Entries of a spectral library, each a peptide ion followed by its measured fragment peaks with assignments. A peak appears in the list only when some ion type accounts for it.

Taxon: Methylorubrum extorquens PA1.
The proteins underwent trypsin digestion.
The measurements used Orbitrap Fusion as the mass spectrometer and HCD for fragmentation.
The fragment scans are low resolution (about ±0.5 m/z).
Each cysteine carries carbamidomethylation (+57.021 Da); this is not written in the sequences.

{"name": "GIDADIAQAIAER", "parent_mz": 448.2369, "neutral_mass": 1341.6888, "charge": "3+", "peaks": [[143.11,100,"a2+"],[157.16,23,"y1-H2O+"],[171.09,16,"b2+"],[175.20,30,"y1+"],[358.20,8,"y3-NH3+"],[375.19,71,"y3+"],[376.16,14,"y3+ iso1"],[472.17,12,"b5+"],[488.25,43,"y4+"],[489.21,9,"y4+ iso1"],[559.40,63,"y5+"],[560.47,17,"y5+ iso1"],[585.34,8,"b6+"],[670.37,17,"y6-NH3+"],[671.28,8,"y6-NH3+ iso1"],[687.46,31,"y6+"],[688.50,10,"y6+ iso1"],[758.48,48,"y7+"],[759.61,13,"y7+ iso1"]]}
Match confidence: 99%

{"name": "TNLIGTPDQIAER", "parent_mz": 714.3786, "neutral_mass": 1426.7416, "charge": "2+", "peaks": [[199.14,14,"b2-NH3+"],[216.06,100,"b2+"],[329.05,58,"b3+"],[414.32,11,"a4+"],[442.35,13,"b4+"],[616.38,17,"y5+"],[705.72,18,"prec-H2O++"],[828.52,67,"y7+"],[829.60,29,"y7+ iso1"],[929.63,16,"y8+"],[986.52,42,"y9+"],[987.48,34,"y9+ iso1"]]}
Match confidence: 99%